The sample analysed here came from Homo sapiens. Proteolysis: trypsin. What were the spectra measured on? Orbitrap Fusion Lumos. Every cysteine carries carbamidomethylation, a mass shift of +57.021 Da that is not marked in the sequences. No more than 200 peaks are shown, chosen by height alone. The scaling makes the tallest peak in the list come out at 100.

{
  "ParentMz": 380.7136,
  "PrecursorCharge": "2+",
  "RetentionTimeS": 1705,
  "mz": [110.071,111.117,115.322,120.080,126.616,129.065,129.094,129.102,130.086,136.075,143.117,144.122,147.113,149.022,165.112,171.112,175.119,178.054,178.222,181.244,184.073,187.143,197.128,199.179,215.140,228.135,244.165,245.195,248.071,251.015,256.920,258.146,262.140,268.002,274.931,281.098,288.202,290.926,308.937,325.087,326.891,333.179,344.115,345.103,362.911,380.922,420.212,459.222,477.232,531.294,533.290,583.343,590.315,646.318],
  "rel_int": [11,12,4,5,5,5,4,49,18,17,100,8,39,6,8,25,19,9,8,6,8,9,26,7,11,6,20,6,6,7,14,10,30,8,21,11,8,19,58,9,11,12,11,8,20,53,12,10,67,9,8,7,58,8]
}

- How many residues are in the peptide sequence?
  Residues: 8.

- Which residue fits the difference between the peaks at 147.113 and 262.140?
  A gap of 115.027 fits aspartate (D), residue mass 115.027.

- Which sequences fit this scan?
  GLLGSADK [99%]

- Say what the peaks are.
  y1-H2O+ at 129.102, y1-NH3+ at 130.086, a2+ at 143.117, a2+ isotope at 144.122, y1+ at 147.113, b2+ at 171.112, internal LGS at 258.146, y2+ at 262.140, y3+ at 333.179, y4+ at 420.212, y5-H2O+ at 459.222, y5+ at 477.232, y6+ at 590.315

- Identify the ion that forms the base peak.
  Assignment for m/z 143.117: a2+, i.e. the first 2 residues (GL), charge 1+, minus CO.